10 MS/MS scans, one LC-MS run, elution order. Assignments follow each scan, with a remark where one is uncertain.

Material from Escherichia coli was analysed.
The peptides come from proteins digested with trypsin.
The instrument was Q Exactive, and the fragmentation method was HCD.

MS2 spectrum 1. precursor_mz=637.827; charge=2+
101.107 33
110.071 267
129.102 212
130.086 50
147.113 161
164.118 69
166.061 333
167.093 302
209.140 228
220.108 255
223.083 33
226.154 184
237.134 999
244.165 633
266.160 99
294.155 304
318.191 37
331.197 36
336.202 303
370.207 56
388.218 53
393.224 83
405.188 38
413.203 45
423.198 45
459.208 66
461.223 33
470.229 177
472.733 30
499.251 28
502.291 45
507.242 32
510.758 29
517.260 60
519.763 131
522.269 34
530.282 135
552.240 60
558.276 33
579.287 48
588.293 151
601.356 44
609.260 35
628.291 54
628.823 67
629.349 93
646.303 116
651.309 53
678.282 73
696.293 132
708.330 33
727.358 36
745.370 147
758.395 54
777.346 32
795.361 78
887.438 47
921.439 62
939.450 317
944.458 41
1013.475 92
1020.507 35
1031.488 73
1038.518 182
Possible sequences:
1. VHVH[Carbamidomethyl]VEEGSPK, 0.90
Elemental formula: C55H87N17O18
Measured neutral mass: 1273.639 Da
Order not shown by the fragments: none
Fragment matches:
| m/z | ion |
|---|---|
| 101.11 | K immonium |
| 110.07 | H immonium |
| 129.10 | y1-H2O |
| 130.09 | y1-NH3 |
| 147.11 | y1 |
| 209.14 | a2 |
| 226.15 | y2-H2O |
| 237.13 | b2 |
| 244.17 | y2 |
| 266.16 | int VH[Carbamidomethyl]-CO |
| 294.16 | int VH[Carbamidomethyl] |
| 318.19 | b3-H2O |
| 331.20 | y3 |
| 336.20 | b3 |
| 370.21 | y4-H2O |
| 388.22 | y4 |
| 393.22 | int VH[Carbamidomethyl]V |
| 405.19 | int H[Carbamidomethyl]VE-H2O |
| 423.20 | int H[Carbamidomethyl]VE |
| 461.22 | y8-H2O^2+ |
| 470.23 | y8^2+ |
| 472.73 | b8^2+ |
| 499.25 | y5-H2O |
| 502.29 | a4 |
| 507.24 | b9-H2O^2+ |
| 510.76 | y9-H2O^2+ |
| 517.26 | y5 |
| 519.76 | y9^2+ |
| 522.27 | int VH[Carbamidomethyl]VE |
| 530.28 | b4 |
| 552.24 | int H[Carbamidomethyl]VEE |
| 579.29 | y10-H2O^2+ |
| 588.29 | y10^2+ |
| 601.36 | a5 |
| 628.29 | y6-H2O |
| 628.82 | prec-H2O^2+ |
| 629.35 | b5 |
| 646.30 | y6 |
| 727.36 | y7-H2O |
| 745.37 | y7 |
| 758.40 | b6 |
| 887.44 | b7 |
| 921.44 | y8-H2O |
| 939.45 | y8 |
| 944.46 | b8 |
| 1013.48 | b9-H2O |
| 1020.51 | y9-H2O |
| 1031.49 | b9 |
| 1038.52 | y9 |

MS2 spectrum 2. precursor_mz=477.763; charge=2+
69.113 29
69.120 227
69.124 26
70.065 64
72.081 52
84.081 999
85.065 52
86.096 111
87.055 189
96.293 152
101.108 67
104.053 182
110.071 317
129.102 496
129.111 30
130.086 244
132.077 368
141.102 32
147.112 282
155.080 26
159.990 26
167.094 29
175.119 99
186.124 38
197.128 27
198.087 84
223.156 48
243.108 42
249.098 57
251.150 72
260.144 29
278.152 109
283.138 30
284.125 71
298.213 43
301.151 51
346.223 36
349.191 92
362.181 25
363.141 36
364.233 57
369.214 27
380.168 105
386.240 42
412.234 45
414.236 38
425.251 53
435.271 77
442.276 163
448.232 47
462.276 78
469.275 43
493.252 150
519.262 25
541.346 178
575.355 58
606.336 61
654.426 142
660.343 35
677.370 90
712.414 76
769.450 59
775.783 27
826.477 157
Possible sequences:
1. [Carbamidomethyl]-GQHLLAMK, 0.70
Measured neutral mass: 953.511 Da
Fragment matches:
| m/z | ion |
|---|---|
| 84.08 | K-NH3 immonium |
| 86.10 | L/I immonium |
| 87.06 | a1 |
| 101.11 | K immonium |
| 104.05 | M immonium |
| 110.07 | H immonium |
| 129.10 | y1-H2O |
| 130.09 | y1-NH3 |
| 147.11 | y1 |
| 243.11 | b2 |
| 260.14 | y2-H2O |
| 278.15 | y2 |
| 298.21 | int LLA |
| 349.19 | y3 |
| 363.14 | b3-NH3 |
| 364.23 | int HLL |
| 380.17 | b3 |
| 412.23 | y7-NH3^2+ |
| 435.27 | int HLLA |
| 462.28 | y4 |
| 493.25 | b4 |
| 575.36 | y5 |
| 606.34 | b5 |
| 660.34 | b6-NH3 |
| 677.37 | b6 |
| 712.41 | y6 |

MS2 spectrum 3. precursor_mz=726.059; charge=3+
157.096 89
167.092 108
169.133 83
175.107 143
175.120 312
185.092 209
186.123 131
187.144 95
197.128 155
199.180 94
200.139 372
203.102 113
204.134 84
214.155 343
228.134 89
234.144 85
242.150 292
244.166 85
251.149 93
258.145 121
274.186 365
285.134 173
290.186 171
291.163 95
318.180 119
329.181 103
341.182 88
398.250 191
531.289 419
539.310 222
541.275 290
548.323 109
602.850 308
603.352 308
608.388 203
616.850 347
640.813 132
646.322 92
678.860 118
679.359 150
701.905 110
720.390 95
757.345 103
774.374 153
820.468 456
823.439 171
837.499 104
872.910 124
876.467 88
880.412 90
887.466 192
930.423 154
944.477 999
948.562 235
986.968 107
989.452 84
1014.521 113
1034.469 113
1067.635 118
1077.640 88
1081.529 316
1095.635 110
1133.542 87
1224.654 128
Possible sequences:
1. [Carbamidomethyl]-ALRPLPDKFHGLQDQEVR, 0.75
Measured neutral mass: 2175.155 Da
Fragment matches:
| m/z | ion |
|---|---|
| 175.12 | y1 |
| 214.16 | a2 |
| 242.15 | b2 |
| 274.19 | y2 |
| 285.13 | int FH |
| 341.18 | int PDK |
| 398.25 | b3 |
| 531.29 | y4 |
| 539.31 | b9-H2O^2+ |
| 541.28 | y9^2+ |
| 548.32 | b9^2+ |
| 608.39 | b5 |
| 616.85 | b10^2+ |
| 646.32 | y5 |
| 678.86 | y11^2+ |
| 679.36 | y11^2+ M+1 |
| 701.91 | b12^2+ |
| 720.39 | prec-NH3^3+ |
| 757.35 | y6-NH3 |
| 774.37 | y6 |
| 820.47 | b7 |
| 823.44 | b14^2+ |
| 887.47 | y7 |
| 944.48 | y8 |
| 948.56 | b8 |
| 1067.64 | a9 |
| 1077.64 | b9-H2O |
| 1081.53 | y9 |
| 1095.64 | b9 |

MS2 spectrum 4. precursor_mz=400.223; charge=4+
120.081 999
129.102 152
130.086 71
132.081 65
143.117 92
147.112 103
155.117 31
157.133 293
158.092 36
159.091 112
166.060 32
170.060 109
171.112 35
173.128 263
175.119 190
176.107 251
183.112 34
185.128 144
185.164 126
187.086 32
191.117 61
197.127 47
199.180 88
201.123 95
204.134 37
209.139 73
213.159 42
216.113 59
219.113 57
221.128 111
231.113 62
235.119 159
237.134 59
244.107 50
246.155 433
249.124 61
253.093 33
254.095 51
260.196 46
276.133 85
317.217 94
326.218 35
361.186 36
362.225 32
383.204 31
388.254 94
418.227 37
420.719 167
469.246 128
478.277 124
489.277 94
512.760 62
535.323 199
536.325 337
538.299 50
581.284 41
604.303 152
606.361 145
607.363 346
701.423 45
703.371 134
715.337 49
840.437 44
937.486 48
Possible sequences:
1. FTVLISPHVN[Deamidated]KDAR, 0.99
Elemental formula: C72H116N20O21
Measured neutral mass: 1596.863 Da
Order not shown by the fragments: F1-T2, V3-I5
Fragment matches:
| m/z | ion |
|---|---|
| 120.08 | F immonium |
| 158.09 | y1-NH3 |
| 175.12 | y1 |
| 221.13 | a2 |
| 231.11 | b2-H2O |
| 246.16 | y2 |
| 249.12 | b2 |
| 361.19 | y3 |
| 420.72 | y7^2+ |
| 469.25 | y8^2+ |
| 489.28 | y4 |
| 512.76 | y9^2+ |
| 604.30 | y5 |
| 703.37 | y6 |
| 840.44 | y7 |
| 937.49 | y8 |

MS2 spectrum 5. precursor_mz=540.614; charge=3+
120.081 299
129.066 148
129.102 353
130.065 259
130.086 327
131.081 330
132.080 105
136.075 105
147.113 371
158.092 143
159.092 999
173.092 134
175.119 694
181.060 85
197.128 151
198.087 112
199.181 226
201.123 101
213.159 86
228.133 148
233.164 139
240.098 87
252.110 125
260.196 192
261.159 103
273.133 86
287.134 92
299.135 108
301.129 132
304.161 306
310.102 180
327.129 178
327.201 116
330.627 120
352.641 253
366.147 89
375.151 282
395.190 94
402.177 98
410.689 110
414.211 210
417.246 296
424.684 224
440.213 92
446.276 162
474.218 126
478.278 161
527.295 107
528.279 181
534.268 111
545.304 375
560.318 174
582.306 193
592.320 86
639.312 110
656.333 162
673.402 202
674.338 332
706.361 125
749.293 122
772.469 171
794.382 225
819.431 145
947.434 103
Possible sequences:
1. [Carbamidomethyl]-TSNHHDVVLNWLK, 0.30
2. TSNH[Carbamidomethyl]HDVVLNWLK, 0.20
3. TSNHH[Carbamidomethyl]DVVLNWLK, 0.20
Measured neutral mass: 1618.820 Da
Fragment matches for the leading candidate:
| m/z | ion |
|---|---|
| 129.10 | y1-H2O |
| 130.09 | y1-NH3 |
| 131.08 | a1 |
| 147.11 | y1 |
| 159.09 | W immonium |
| 260.20 | y2 |
| 327.20 | int VLN |
| 366.15 | b6-H2O^2+ |
| 375.15 | b6^2+ |
| 414.21 | int LNW |
| 424.68 | b7^2+ |
| 446.28 | y3 |
| 474.22 | b8^2+ |
| 527.30 | int LNWL |
| 560.32 | y4 |
| 673.40 | y5 |
| 749.29 | b6 |
| 772.47 | y6 |
| 947.43 | b8 |

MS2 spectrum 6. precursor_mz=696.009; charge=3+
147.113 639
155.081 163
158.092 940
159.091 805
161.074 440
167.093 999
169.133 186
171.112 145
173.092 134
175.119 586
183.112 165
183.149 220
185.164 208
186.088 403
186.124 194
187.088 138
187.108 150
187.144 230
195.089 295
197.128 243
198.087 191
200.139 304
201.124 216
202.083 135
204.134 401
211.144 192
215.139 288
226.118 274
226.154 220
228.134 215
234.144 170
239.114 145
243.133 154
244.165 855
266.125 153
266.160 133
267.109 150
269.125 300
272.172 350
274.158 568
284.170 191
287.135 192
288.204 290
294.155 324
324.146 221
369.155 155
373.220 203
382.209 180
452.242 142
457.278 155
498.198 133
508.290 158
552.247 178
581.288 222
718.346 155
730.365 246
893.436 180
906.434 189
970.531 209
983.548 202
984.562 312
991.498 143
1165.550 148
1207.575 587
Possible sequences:
1. [Carbamidomethyl]-GATIVGHWPTAGYHFEASK, 0.35
Measured neutral mass: 2085.005 Da
Fragment matches:
| m/z | ion |
|---|---|
| 147.11 | y1 |
| 158.09 | a2 |
| 159.09 | W immonium |
| 186.09 | b2 |
| 234.14 | y2 |
| 269.13 | b3-H2O |
| 287.14 | b3 |
| 294.16 | int VGH |
| 382.21 | b4-H2O |
| 581.29 | y5 |
| 718.35 | y6 |
| 1207.58 | y11 |

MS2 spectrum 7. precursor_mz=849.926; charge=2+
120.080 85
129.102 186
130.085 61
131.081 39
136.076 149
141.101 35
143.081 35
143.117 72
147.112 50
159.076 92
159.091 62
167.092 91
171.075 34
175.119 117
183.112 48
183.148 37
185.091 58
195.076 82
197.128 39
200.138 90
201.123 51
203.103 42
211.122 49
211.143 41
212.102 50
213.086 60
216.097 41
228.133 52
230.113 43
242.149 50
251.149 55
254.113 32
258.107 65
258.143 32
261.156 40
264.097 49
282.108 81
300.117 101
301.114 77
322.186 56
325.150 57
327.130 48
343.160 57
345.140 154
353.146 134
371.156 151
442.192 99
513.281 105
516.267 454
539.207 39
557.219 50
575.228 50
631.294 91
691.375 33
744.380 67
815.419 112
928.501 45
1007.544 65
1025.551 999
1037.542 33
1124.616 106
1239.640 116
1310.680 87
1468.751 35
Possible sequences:
1. ETSAADVPLAIDH[Carbamidomethyl]FR, 0.90
Elemental formula: C74H115N21O25
Measured neutral mass: 1697.837 Da
Order not shown by the fragments: E1-T2
Fragment matches:
| m/z | ion |
|---|---|
| 120.08 | F immonium |
| 131.08 | int SA-CO |
| 143.08 | int AA |
| 159.08 | int SA |
| 175.12 | y1 |
| 183.15 | int PL-CO |
| 197.13 | int VP |
| 203.10 | a2 |
| 211.14 | int PL |
| 212.10 | int SAA-H2O |
| 213.09 | b2-H2O |
| 230.11 | int SAA |
| 258.11 | int AAD |
| 300.12 | b3-H2O |
| 322.19 | y2 |
| 345.14 | int SAAD |
| 371.16 | b4-H2O |
| 442.19 | b5-H2O |
| 513.28 | y8^2+ |
| 516.27 | y3 |
| 557.22 | b6-H2O |
| 575.23 | b6 |
| 631.29 | y4 |
| 691.38 | y12^2+ |
| 744.38 | y5 |
| 815.42 | y6 |
| 928.50 | y7 |
| 1007.54 | y8-H2O |
| 1025.55 | y8 |
| 1124.62 | y9 |
| 1239.64 | y10 |
| 1310.68 | y11 |
| 1468.75 | y13 |

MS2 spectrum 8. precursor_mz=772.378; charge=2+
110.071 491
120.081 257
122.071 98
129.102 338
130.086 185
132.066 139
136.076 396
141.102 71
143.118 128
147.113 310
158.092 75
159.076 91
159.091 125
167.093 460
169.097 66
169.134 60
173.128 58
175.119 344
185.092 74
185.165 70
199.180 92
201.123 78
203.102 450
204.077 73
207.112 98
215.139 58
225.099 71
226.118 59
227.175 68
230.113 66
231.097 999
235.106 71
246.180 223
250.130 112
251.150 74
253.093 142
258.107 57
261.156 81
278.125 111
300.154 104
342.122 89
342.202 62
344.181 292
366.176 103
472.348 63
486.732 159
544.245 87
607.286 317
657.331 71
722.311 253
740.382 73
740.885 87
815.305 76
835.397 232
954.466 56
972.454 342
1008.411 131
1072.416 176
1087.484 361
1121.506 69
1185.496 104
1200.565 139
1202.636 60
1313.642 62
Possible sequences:
1. [Carbamidomethyl]-HM[Oxidation]GWTEAADLIVK, 0.30
2. H[Carbamidomethyl]M[Oxidation]GWTEAADLIVK, 0.10
Measured neutral mass: 1542.741 Da
Fragment matches for the leading candidate:
| m/z | ion |
|---|---|
| 110.07 | H immonium |
| 129.10 | y1-H2O |
| 130.09 | y1-NH3 |
| 147.11 | y1 |
| 159.09 | W immonium |
| 167.09 | a1 |
| 246.18 | y2 |
| 258.11 | int AAD |
| 278.13 | b2-CH4SO |
| 300.15 | int ADL |
| 342.12 | b2 |
| 342.20 | int DLI |
| 472.35 | y4 |
| 740.38 | prec-CH4SO^2+ |
| 740.89 | prec-CH4SO^2+ M+1 |
| 815.31 | b6 |
| 1008.41 | b9-CH4SO |
| 1072.42 | b9 |
| 1185.50 | b10 |
| 1202.64 | y11 |

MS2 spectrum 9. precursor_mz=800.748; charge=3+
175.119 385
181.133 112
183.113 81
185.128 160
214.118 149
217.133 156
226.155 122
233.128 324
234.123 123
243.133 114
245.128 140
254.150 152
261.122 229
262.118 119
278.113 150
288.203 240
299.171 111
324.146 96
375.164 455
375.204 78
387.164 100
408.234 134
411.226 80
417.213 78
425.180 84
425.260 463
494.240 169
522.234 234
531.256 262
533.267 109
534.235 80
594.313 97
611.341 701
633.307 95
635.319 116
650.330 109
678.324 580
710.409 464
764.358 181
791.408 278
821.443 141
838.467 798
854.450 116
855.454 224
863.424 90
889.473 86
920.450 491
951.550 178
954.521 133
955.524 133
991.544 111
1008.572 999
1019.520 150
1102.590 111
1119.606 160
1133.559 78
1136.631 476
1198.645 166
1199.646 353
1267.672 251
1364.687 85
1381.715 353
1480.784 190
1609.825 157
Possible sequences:
1. [Carbamidomethyl]-VPYNFLEVNMQGIQVWHLR, 0.75
Measured neutral mass: 2399.222 Da
Fragment matches:
| m/z | ion |
|---|---|
| 175.12 | y1 |
| 214.12 | int VN |
| 226.16 | a2 |
| 233.13 | int PY-CO |
| 234.12 | int NF-CO |
| 243.13 | int LE |
| 254.15 | b2 |
| 261.12 | int PY |
| 262.12 | int NF |
| 278.11 | int YN |
| 288.20 | y2 |
| 299.17 | int QGI |
| 324.15 | int WH |
| 375.16 | int PYN |
| 375.20 | int NFL |
| 408.23 | y3-NH3 |
| 411.23 | y6-NH3^2+ |
| 417.21 | b3 |
| 425.18 | int YNF |
| 425.26 | y3 |
| 522.23 | int PYNF |
| 531.26 | b4 |
| 594.31 | y4-NH3 |
| 611.34 | y4 |
| 635.32 | int PYNFL |
| 650.33 | a5 |
| 678.32 | b5 |
| 710.41 | y5 |
| 764.36 | int PYNFLE |
| 791.41 | b6 |
| 821.44 | y6-NH3 |
| 838.47 | y6 |
| 920.45 | b7 |
| 951.55 | y7 |
| 991.54 | y8-NH3 |
| 1008.57 | y8 |
| 1019.52 | b8 |
| 1119.61 | y9-NH3 |
| 1133.56 | b9 |
| 1136.63 | y9 |
| 1267.67 | y10 |
| 1364.69 | y11-NH3 |
| 1381.72 | y11 |
| 1480.78 | y12 |
| 1609.83 | y13 |

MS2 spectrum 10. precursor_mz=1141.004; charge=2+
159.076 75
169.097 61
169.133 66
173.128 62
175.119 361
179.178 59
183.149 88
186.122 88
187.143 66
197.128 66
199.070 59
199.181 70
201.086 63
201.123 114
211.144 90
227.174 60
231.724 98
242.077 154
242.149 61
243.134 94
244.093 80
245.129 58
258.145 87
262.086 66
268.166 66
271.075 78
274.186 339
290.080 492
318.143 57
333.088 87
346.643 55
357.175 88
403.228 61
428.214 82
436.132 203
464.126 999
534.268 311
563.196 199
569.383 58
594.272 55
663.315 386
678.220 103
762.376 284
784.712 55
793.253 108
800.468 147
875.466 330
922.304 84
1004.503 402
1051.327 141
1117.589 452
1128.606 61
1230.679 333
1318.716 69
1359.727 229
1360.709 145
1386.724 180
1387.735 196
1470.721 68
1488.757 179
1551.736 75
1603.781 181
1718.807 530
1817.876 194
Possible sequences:
1. [Carbamidomethyl]-C[Carbamidomethyl]DMVDDEELLELVEMEVR, 0.70
Measured neutral mass: 2279.993 Da
Fragment matches:
| m/z | ion |
|---|---|
| 175.12 | y1 |
| 199.18 | int LL-CO |
| 227.17 | int LL |
| 243.13 | int EL |
| 274.19 | y2 |
| 333.09 | b2 |
| 403.23 | y3 |
| 436.13 | a3 |
| 464.13 | b3 |
| 534.27 | y4 |
| 563.20 | b4 |
| 663.32 | y5 |
| 678.22 | b5 |
| 762.38 | y6 |
| 793.25 | b6 |
| 875.47 | y7 |
| 922.30 | b7 |
| 1004.50 | y8 |
| 1051.33 | b8 |
| 1117.59 | y9 |
| 1230.68 | y10 |
| 1359.73 | y11 |
| 1488.76 | y12 |
| 1603.78 | y13 |
| 1718.81 | y14 |
| 1817.88 | y15 |